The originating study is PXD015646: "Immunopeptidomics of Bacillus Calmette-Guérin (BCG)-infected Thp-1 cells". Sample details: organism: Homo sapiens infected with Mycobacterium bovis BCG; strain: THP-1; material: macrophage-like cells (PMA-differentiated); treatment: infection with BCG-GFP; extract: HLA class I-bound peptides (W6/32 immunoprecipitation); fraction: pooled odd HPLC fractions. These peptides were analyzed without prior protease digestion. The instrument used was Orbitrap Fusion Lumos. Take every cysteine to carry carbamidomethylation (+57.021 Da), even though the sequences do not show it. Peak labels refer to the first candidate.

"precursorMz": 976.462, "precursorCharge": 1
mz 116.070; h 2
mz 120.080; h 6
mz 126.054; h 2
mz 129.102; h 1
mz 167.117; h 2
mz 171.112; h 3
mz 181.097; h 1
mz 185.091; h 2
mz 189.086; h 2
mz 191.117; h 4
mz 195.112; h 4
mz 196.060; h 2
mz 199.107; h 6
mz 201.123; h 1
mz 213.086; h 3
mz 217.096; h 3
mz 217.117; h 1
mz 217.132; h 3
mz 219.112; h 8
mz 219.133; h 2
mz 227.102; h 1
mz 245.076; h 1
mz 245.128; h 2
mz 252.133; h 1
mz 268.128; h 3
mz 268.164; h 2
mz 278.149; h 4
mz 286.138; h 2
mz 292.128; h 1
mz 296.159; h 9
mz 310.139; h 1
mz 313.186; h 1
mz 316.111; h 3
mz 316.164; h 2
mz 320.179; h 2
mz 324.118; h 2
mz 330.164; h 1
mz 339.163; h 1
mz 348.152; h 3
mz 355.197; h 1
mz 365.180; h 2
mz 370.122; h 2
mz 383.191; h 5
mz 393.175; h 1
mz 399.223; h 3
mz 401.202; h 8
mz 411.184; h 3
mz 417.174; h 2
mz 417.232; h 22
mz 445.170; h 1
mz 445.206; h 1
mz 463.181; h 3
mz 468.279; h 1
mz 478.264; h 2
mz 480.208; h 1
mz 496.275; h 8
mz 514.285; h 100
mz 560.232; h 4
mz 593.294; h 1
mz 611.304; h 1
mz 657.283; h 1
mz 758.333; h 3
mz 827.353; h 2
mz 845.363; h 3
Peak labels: 219.13 is y2 +SL; 320.18 is y3 +T; 417.23 is y4 +P; 514.29 is y5 +P; 219.11 is b2 +FA; 348.15 is b3 +E; 463.18 is b4 +D; 560.23 is b5 +P; 657.28 is b6 +P; 758.33 is b7 +T; 845.36 is b8 +S; 201.12 is y2-H2O; 399.22 is y4-H2O; 496.28 is y5-H2O; 611.30 is y6-H2O; 445.17 is b4-H2O; 827.35 is b8-H2O; 191.12 is a2; 167.12 is int PP-CO; 171.11 is int PT-CO; 181.10 is int PT-H2O; 185.09 is int DP-CO; 189.09 is int TS; 195.11 is int PP; 199.11 is int PT; 213.09 is int DP; 245.08 is int ED; 268.13 is int PTS-H2O; 278.15 is int PPT-H2O; 286.14 is int PTS; 296.16 is int PPT; 310.14 is int DPP; 316.11 is int AED; 383.19 is int PPTS; 411.18 is int DPPT; 120.08 is F immonium
Peptide call: FAEDPPTSL - near certain, 99%
Modified residues: none
Intensity explained: 82%
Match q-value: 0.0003
From protein: Interleukin-1 receptor-associated kinase 3 (IRAK3, Q9Y616)
Residues: 452-460
Stretches of unproven order: F1-A2